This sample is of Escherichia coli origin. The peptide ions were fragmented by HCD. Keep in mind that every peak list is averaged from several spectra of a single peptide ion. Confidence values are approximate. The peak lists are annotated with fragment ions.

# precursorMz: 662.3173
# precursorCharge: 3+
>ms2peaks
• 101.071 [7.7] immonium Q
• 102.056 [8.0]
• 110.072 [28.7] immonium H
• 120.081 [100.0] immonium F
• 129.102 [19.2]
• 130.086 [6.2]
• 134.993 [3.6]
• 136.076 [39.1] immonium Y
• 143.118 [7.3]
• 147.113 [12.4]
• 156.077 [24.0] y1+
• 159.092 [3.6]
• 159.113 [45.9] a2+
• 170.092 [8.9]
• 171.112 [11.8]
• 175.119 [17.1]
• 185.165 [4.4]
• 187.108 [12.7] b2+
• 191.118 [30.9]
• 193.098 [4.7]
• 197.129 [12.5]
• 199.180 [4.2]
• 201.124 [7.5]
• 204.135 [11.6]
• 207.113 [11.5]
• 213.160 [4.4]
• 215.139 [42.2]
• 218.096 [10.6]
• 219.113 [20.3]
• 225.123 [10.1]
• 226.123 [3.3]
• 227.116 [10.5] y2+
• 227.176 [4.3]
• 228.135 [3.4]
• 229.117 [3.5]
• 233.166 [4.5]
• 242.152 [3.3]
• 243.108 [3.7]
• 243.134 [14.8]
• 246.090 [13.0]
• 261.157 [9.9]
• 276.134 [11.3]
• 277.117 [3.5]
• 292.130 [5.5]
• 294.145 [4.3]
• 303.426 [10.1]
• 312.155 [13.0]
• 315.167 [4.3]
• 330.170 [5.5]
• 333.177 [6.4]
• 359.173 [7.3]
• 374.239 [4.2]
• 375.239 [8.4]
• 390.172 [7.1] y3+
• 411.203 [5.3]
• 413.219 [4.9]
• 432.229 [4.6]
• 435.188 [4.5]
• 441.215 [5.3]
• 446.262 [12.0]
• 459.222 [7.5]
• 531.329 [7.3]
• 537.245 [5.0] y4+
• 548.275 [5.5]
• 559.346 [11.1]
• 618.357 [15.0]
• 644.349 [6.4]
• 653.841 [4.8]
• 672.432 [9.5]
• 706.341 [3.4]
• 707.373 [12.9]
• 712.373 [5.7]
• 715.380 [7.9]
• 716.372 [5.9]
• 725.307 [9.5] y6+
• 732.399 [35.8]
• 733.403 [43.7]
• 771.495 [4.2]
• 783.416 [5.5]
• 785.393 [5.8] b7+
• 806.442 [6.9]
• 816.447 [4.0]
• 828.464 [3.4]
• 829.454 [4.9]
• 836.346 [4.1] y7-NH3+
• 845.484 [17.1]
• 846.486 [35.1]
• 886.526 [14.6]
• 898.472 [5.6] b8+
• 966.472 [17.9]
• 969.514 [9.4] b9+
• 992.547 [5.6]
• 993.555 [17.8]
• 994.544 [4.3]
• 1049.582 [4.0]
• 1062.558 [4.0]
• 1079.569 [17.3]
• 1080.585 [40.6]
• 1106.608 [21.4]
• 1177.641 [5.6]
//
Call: SVFTVHNLAYQGMFYAH [almost certain, 99%]
Modifications: none
Elemental formula: C93H129N23O24S
Bonds covered: 9 of 16
Species: Escherichia coli